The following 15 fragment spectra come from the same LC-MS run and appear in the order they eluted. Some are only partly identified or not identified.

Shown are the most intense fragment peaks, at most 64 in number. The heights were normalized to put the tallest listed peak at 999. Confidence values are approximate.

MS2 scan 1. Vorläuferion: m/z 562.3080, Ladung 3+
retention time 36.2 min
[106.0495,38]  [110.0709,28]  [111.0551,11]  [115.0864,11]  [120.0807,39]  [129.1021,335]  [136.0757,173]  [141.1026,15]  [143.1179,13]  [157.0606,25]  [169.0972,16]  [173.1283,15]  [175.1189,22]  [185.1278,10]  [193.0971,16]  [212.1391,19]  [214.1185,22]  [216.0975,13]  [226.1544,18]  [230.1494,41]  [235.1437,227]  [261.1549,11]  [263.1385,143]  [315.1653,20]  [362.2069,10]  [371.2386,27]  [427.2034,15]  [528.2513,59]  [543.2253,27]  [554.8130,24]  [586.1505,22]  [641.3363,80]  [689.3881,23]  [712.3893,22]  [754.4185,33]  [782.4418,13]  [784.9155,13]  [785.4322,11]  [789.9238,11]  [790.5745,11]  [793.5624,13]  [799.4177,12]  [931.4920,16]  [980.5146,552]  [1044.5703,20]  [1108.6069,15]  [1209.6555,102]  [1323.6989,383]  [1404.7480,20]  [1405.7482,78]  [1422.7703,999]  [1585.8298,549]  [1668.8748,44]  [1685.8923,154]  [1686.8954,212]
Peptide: VYVNTKPEILTHDR
Conf.: almost certain, 99%
Alternative assignments: -
Assigned peaks: 110.0709 is H immonium, 136.0757 is Y immonium, 175.1189 is y1, 212.1391 is internal-TK-H2O, 214.1185 is internal-VN, 216.0975 is internal-NT, 226.1544 is internal-KP, 230.1494 is internal-TK, 235.1437 is a2, 263.1385 is b2, 315.1653 is internal-VNT, 362.2069 is b3, 427.2034 is y3, 528.2513 is y4, 554.8130 is y9^2, 641.3363 is y5, 754.4185 is y6, 931.4920 is b8, 980.5146 is y8, 1044.5703 is b9, 1108.6069 is y9, 1209.6555 is y10, 1323.6989 is y11, 1404.7480 is y12-H2O, 1405.7482 is y12-NH3, 1422.7703 is y12, 1585.8298 is y13

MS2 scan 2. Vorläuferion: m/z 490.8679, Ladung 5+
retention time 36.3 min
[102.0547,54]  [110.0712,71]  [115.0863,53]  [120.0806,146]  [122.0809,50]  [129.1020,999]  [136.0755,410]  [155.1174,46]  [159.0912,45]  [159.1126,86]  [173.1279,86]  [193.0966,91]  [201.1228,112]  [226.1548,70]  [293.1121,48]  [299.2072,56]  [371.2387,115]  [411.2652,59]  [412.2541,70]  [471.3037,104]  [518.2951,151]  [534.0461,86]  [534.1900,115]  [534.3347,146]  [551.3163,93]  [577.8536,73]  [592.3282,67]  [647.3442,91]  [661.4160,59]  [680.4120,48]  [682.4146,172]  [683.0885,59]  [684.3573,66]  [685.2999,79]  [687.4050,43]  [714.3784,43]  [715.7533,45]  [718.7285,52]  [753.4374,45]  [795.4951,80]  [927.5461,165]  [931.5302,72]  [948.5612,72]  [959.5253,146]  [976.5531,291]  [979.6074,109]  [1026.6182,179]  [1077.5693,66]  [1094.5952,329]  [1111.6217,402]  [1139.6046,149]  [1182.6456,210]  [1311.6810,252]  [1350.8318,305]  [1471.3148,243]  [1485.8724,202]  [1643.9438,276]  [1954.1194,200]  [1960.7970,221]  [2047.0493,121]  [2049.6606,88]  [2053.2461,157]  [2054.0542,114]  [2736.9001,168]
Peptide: KEKKKGNYYEFLKLQNKEY
Conf.: about even, 60%
Alternative assignments: something else - about even, 40%
Assigned peaks: 102.0547 is E immonium, 120.0806 is F immonium, 136.0755 is Y immonium, 293.1121 is y2-H2O, 518.2951 is y8^2, 647.3442 is y10-H2O^2, 682.4146 is b6-NH3, 795.4951 is b7-H2O, 948.5612 is a8, 959.5253 is b8-NH3, 976.5531 is b8, 1111.6217 is a9, 1139.6046 is b9, 1182.6456 is y9, 1311.6810 is y10, 2047.0493 is y16-H2O

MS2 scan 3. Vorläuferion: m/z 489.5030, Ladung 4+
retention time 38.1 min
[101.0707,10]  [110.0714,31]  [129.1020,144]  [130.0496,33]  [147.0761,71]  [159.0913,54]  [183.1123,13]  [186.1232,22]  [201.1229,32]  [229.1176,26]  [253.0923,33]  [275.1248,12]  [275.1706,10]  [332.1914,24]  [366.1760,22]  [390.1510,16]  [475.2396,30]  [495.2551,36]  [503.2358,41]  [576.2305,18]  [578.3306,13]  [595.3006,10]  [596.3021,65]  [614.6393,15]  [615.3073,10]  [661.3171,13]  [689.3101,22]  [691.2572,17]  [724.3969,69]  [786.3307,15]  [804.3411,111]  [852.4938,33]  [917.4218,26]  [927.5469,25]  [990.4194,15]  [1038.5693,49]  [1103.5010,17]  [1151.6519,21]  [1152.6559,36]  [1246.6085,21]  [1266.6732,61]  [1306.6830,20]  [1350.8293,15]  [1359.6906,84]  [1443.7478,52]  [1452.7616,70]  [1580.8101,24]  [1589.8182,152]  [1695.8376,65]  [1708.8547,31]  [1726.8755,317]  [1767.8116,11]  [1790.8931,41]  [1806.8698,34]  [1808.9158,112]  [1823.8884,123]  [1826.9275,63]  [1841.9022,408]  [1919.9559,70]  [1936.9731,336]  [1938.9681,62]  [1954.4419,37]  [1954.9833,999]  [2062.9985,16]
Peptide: LDHHWDLWKKTYGKQ
Conf.: almost certain, 99%
Alternative assignments: -
Assigned peaks: 101.0707 is Q immonium, 110.0714 is H immonium, 130.0496 is y1-NH3, 147.0761 is y1, 159.0913 is W immonium, 186.1232 is internal-GK, 201.1229 is a2, 229.1176 is b2, 253.0923 is internal-DH, 275.1248 is internal-HH, 275.1706 is y2, 332.1914 is y3, 366.1760 is b3, 390.1510 is internal-DHH, 475.2396 is a4, 495.2551 is y4, 503.2358 is b4, 576.2305 is internal-DHHW, 596.3021 is y5, 614.6393 is y14^3, 661.3171 is a5, 689.3101 is b5, 724.3969 is y6, 786.3307 is b6-H2O, 804.3411 is b6, 852.4938 is y7, 917.4218 is b7, 1038.5693 is y8, 1103.5010 is b8, 1151.6519 is y9, 1266.6732 is y10, 1359.6906 is b10, 1452.7616 is y11, 1589.8182 is y12, 1708.8547 is y13-H2O, 1726.8755 is y13, 1790.8931 is b14-H2O, 1808.9158 is b14, 1823.8884 is y14-H2O, 1841.9022 is y14, 1954.9833 is parent

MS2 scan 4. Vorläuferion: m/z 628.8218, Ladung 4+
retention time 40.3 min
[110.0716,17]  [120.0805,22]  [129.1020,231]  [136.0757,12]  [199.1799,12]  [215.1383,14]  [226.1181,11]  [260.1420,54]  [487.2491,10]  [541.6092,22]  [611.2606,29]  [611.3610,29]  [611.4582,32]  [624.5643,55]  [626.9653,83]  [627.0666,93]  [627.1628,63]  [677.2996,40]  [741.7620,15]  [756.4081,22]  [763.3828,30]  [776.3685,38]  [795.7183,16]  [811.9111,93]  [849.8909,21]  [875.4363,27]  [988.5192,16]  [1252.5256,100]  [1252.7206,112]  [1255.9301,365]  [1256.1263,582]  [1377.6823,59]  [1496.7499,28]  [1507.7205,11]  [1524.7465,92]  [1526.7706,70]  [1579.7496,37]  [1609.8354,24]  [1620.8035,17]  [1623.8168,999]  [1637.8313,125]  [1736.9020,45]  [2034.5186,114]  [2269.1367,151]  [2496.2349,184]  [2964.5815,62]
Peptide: KDPKYREWHHFLVVNMKGNN
Conf.: highly likely, 90%
Alternative assignments: -
Assigned peaks: 110.0716 is H immonium, 120.0805 is F immonium, 136.0757 is Y immonium, 226.1181 is b2-H2O, 624.5643 is parent-NH3^4, 677.2996 is y6, 776.3685 is y7, 875.4363 is y8, 988.5192 is y9, 1377.6823 is b10, 1496.7499 is a11, 1507.7205 is b11-NH3, 1524.7465 is b11, 1609.8354 is a12, 1620.8035 is b12-NH3, 1637.8313 is b12, 1736.9020 is b13, 2269.1367 is y18

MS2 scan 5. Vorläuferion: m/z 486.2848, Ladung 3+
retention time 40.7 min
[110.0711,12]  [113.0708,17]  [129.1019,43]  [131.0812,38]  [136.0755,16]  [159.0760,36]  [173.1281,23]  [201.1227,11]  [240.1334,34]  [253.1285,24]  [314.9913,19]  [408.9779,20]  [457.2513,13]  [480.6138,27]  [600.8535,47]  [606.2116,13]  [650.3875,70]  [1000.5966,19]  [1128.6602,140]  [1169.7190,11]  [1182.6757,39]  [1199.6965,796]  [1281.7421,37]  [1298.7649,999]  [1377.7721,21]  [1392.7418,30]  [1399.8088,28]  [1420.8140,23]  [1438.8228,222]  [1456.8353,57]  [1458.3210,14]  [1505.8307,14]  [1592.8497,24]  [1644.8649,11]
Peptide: GTVAQIIRRKWE
Conf.: highly likely, 90%
Alternative assignments: -
Assigned peaks: 131.0812 is a2, 159.0760 is b2, 173.1281 is internal-TV-CO, 201.1227 is internal-TV, 240.1334 is b3-H2O, 1000.5966 is y7, 1128.6602 is y8, 1182.6757 is y9-NH3, 1199.6965 is y9, 1281.7421 is y10-NH3, 1298.7649 is y10, 1399.8088 is y11, 1456.8353 is parent

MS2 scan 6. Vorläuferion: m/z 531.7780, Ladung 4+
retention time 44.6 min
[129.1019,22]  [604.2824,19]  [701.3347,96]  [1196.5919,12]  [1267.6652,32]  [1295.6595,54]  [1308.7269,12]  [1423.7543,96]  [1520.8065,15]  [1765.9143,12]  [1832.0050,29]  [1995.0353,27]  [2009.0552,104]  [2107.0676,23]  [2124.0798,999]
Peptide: DSRPGPWRPFVKPGGWRE
Conf.: highly likely, 90%
Alternative assignments: -
Assigned peaks: 604.2824 is y5, 701.3347 is y6, 1196.5919 is b10, 1267.6652 is a11, 1295.6595 is b11, 1423.7543 is b12, 1520.8065 is b13, 1765.9143 is y15, 2009.0552 is y17, 2124.0798 is parent

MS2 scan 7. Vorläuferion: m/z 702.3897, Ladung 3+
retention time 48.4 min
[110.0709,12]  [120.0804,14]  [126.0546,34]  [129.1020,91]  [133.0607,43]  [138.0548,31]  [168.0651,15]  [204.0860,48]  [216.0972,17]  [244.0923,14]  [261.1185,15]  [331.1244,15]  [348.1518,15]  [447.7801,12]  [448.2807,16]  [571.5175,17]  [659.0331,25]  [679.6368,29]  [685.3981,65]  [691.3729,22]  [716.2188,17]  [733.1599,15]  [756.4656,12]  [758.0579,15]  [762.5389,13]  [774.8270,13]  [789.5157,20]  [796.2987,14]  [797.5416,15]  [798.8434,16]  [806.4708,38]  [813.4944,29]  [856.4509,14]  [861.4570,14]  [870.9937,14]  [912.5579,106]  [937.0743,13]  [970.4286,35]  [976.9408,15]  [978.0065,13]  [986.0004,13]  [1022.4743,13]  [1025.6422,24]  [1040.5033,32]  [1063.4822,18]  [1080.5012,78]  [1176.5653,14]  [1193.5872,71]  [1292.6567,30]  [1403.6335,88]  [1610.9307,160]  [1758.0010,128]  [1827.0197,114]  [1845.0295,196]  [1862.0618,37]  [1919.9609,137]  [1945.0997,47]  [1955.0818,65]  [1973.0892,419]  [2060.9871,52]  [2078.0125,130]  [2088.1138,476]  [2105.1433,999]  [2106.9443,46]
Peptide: TRQVSLKVISNRLDFSQN
Conf.: highly likely, 90%
Alternative assignments: -
Assigned peaks: 120.0804 is F immonium, 133.0607 is y1, 244.0923 is y2-NH3, 261.1185 is y2, 331.1244 is y3-NH3, 348.1518 is y3, 447.7801 is b8-H2O^2, 685.3981 is b6, 813.4944 is b7, 870.9937 is b15-NH3^2, 912.5579 is b8, 1025.6422 is b9, 1063.4822 is y9-NH3, 1080.5012 is y9, 1176.5653 is y10-NH3, 1193.5872 is y10, 1292.6567 is y11, 1610.9307 is b14, 1758.0010 is b15, 1827.0197 is b16-H2O, 1845.0295 is b16, 1945.0997 is a17, 1955.0818 is b17-H2O, 1973.0892 is b17, 2105.1433 is parent

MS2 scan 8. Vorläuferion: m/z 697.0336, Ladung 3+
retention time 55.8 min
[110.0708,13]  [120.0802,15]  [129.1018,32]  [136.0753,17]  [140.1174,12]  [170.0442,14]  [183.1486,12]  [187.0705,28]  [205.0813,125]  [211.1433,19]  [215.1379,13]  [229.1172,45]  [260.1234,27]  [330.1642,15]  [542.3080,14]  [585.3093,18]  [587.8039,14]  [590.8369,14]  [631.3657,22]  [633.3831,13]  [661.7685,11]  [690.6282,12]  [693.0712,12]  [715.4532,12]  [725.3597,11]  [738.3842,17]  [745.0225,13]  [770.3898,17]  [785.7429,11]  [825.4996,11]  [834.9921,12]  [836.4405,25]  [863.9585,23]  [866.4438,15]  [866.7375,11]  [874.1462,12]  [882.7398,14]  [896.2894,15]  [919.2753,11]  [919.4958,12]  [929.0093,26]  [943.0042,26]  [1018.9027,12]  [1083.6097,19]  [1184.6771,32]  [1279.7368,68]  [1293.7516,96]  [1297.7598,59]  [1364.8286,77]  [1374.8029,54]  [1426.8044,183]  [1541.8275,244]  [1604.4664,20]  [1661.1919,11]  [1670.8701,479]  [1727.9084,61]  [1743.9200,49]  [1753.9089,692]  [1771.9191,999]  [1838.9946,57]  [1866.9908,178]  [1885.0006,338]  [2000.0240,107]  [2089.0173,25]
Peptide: AIRKKMDLIDLEDETIDA
Conf.: highly likely, 90%
Alternative assignments: -
Assigned peaks: 187.0705 is y2-H2O, 205.0813 is y2, 215.1379 is internal-TI, 229.1172 is internal-DL, 330.1642 is internal-TID, 943.0042 is b16^2, 1184.6771 is b10, 1297.7598 is b11, 1426.8044 is b12, 1541.8275 is b13, 1670.8701 is b14, 1743.9200 is a15, 1753.9089 is b15-H2O, 1771.9191 is b15, 1866.9908 is b16-H2O, 1885.0006 is b16, 2000.0240 is b17

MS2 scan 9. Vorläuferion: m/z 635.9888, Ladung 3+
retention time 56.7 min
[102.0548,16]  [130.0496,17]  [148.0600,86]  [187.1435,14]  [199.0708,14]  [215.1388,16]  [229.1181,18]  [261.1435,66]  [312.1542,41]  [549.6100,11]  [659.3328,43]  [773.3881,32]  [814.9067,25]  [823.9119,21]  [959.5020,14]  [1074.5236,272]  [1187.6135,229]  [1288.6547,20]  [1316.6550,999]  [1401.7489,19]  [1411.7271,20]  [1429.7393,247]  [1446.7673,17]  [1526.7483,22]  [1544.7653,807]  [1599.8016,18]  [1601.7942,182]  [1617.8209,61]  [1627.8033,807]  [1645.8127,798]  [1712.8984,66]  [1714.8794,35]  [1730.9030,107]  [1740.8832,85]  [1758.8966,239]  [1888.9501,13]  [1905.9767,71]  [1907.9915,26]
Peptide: RRPTGEVYDIEIDTLE
Conf.: almost certain, 99%
Alternative assignments: -
Assigned peaks: 102.0548 is E immonium, 130.0496 is y1-H2O, 148.0600 is y1, 187.1435 is internal-TL-CO, 215.1388 is internal-TL, 229.1181 is internal-EV, 261.1435 is y2, 959.5020 is b8, 1074.5236 is b9, 1187.6135 is b10, 1288.6547 is a11, 1316.6550 is b11, 1401.7489 is a12, 1411.7271 is b12-H2O, 1429.7393 is b12, 1526.7483 is b13-H2O, 1544.7653 is b13, 1617.8209 is a14, 1627.8033 is b14-H2O, 1645.8127 is b14, 1730.9030 is a15, 1740.8832 is b15-H2O, 1758.8966 is b15

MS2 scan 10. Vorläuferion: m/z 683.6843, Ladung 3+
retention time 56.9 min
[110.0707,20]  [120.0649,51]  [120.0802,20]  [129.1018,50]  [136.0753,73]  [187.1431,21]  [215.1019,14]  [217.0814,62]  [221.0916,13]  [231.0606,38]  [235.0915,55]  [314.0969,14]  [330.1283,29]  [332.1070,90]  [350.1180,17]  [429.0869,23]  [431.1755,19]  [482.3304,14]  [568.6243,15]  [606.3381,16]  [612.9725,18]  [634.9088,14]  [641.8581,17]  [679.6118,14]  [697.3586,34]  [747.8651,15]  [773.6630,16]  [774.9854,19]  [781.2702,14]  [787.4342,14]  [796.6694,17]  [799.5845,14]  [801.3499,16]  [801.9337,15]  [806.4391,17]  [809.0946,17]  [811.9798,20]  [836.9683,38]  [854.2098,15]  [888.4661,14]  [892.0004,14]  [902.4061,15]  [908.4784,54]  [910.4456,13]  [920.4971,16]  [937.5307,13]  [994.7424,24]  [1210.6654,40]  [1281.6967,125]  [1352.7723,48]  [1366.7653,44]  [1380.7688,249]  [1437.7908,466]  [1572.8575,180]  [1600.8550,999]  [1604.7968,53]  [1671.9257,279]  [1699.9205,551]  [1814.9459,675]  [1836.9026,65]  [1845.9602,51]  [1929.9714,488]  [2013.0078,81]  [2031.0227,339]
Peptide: SRPGLGEPRFIAVGYVDDT
Conf.: highly likely, 95%
Alternative assignments: VSRPGLGEPGFIAVGYVDDT - less likely, 5%
Assigned peaks (first sequence): 120.0649 is y1, 120.0802 is F immonium, 136.0753 is Y immonium, 215.1019 is internal-VD, 217.0814 is y2-H2O, 221.0916 is internal-GY, 231.0606 is internal-DD, 235.0915 is y2, 330.1283 is internal-VDD, 332.1070 is y3-H2O, 350.1180 is y3, 431.1755 is y4-H2O, 697.3586 is b7, 1210.6654 is b11, 1281.6967 is b12, 1352.7723 is a13, 1380.7688 is b13, 1437.7908 is b14, 1572.8575 is a15, 1600.8550 is b15, 1671.9257 is a16, 1699.9205 is b16, 1814.9459 is b17, 1929.9714 is b18

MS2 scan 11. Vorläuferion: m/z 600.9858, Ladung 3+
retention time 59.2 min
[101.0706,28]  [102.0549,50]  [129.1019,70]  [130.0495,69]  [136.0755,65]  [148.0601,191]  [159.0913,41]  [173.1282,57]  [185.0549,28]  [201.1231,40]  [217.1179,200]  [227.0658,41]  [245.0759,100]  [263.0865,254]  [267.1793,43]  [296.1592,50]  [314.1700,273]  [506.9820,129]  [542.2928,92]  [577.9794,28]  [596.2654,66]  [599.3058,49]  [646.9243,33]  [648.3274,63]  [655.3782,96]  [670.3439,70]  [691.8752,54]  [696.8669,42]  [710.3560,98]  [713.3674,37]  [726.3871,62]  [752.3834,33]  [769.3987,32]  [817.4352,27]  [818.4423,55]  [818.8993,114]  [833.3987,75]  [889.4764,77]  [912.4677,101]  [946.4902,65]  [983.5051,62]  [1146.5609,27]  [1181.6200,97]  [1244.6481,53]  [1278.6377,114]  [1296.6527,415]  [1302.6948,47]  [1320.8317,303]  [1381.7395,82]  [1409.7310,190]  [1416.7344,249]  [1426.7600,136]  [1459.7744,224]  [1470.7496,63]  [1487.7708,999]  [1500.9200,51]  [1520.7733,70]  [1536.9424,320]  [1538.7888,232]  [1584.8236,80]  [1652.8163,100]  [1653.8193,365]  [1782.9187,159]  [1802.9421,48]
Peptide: DKANILYAWARNAPPT
Conf.: almost certain, 99%
Alternative assignments: -
Assigned peaks: 102.0549 is y1-H2O, 136.0755 is Y immonium, 159.0913 is W immonium, 217.1179 is y2, 296.1592 is y3-H2O, 314.1700 is y3, 542.2928 is b5, 655.3782 is b6, 726.3871 is y7, 818.4423 is b7, 889.4764 is b8, 912.4677 is y8, 983.5051 is y9, 1146.5609 is y10, 1302.6948 is b11, 1416.7344 is b12, 1459.7744 is a13, 1470.7496 is b13-NH3, 1487.7708 is b13, 1584.8236 is b14

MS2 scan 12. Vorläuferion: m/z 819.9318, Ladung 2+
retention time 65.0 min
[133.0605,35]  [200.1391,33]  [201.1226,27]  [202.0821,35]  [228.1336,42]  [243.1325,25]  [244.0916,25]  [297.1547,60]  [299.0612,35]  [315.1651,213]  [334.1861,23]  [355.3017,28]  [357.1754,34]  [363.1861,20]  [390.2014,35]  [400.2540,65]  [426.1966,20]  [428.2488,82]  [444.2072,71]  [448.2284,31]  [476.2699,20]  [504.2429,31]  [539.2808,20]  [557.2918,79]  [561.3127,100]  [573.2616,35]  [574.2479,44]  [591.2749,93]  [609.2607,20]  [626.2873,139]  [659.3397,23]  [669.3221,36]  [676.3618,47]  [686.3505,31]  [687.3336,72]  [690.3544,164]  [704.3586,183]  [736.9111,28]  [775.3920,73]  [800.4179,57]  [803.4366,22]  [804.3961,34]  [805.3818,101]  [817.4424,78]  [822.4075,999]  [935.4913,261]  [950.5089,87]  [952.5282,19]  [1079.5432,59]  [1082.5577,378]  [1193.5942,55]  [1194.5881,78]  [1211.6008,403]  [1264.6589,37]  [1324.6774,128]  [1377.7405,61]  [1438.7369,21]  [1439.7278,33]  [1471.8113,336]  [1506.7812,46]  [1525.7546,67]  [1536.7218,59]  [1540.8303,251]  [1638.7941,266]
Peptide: ISNLEFIPVHNLEN
Conf.: almost certain, 99%
Alternative assignments: -
Assigned peaks: 133.0605 is y1, 200.1391 is internal-NL-CO, 201.1226 is b2, 202.0821 is internal-SN, 228.1336 is internal-NL, 243.1325 is internal-LE, 244.0916 is y2-H2O, 297.1547 is b3-H2O, 315.1651 is b3, 334.1861 is internal-PVH, 357.1754 is y3-H2O, 390.2014 is internal-LEF, 400.2540 is a4, 428.2488 is b4, 444.2072 is internal-SNLE, 448.2284 is internal-PVHN, 504.2429 is internal-NLEF, 539.2808 is b5-H2O, 557.2918 is b5, 561.3127 is internal-PVHNL, 609.2607 is y5-NH3, 626.2873 is y5, 676.3618 is a6, 686.3505 is b6-H2O, 687.3336 is b6-NH3, 690.3544 is internal-PVHNLE, 704.3586 is b6, 800.4179 is b7-NH3, 804.3961 is y7-H2O, 805.3818 is y7-NH3, 817.4424 is b7, 822.4075 is y7, 935.4913 is y8, 1082.5577 is y9, 1193.5942 is y10-H2O, 1194.5881 is y10-H2O M+1, 1211.6008 is y10, 1264.6589 is b11, 1324.6774 is y11, 1377.7405 is b12, 1438.7369 is y12, 1439.7278 is y12 M+1, 1506.7812 is b13, 1525.7546 is y13

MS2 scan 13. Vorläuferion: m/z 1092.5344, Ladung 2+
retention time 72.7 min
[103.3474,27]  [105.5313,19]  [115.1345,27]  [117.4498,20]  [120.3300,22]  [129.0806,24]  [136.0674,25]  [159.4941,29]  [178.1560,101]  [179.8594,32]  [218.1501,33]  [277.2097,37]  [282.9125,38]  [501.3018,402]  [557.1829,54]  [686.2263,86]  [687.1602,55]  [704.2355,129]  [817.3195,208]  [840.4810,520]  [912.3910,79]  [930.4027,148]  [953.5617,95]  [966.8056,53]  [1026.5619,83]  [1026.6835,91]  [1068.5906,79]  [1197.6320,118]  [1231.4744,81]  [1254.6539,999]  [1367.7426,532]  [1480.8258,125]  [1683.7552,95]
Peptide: DEGGESELLGEDLPLEPSVAK
Conf.: highly likely, 90%
Alternative assignments: -
Assigned peaks: 218.1501 is y2, 501.3018 is y5, 557.1829 is b6-H2O, 686.2263 is b7-H2O, 704.2355 is b7, 817.3195 is b8, 840.4810 is y8, 912.3910 is b9-H2O, 930.4027 is b9, 953.5617 is y9, 1068.5906 is y10, 1197.6320 is y11, 1254.6539 is y12, 1367.7426 is y13, 1480.8258 is y14, 1683.7552 is b16

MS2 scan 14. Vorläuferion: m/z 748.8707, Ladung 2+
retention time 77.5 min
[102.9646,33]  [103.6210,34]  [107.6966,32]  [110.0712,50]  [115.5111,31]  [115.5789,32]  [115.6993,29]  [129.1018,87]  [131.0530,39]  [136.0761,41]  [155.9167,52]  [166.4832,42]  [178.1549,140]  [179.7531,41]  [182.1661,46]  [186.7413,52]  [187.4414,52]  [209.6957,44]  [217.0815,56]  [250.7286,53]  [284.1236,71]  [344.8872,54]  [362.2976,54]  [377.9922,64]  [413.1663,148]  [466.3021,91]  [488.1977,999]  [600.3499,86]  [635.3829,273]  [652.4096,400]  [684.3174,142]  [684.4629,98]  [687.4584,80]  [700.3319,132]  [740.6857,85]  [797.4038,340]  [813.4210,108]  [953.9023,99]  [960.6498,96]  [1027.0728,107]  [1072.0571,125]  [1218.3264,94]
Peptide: SEMPLAALPVPGEEG
Conf.: highly likely, 90%
Alternative assignments: -
Assigned peaks: 217.0815 is b2, 284.1236 is internal-PGE, 413.1663 is internal-PGEE, 466.3021 is internal-PLAAL, 488.1977 is y5, 684.3174 is y7, 700.3319 is b7, 797.4038 is y8, 813.4210 is b8

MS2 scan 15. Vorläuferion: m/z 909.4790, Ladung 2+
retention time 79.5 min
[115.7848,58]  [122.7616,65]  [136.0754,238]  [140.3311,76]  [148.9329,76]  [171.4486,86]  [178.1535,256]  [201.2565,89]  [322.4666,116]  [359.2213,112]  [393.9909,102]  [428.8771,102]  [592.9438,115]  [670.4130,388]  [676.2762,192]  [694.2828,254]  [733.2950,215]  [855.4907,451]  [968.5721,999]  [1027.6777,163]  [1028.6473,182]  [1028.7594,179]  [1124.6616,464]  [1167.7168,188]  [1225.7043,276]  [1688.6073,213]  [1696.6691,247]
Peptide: [Gln->pyro-Glu]-QFGYNTGVINAPEAIIK
Conf.: highly likely, 90%
Alternative assignments: -
Assigned peaks: 136.0754 is Y immonium, 670.4130 is y6, 676.2762 is b6-H2O, 694.2828 is b6, 733.2950 is b7-H2O, 855.4907 is y8, 968.5721 is y9, 1124.6616 is y11, 1225.7043 is y12

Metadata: This sample is of Bos taurus origin. No digest: the peptides were measured without adding a protease.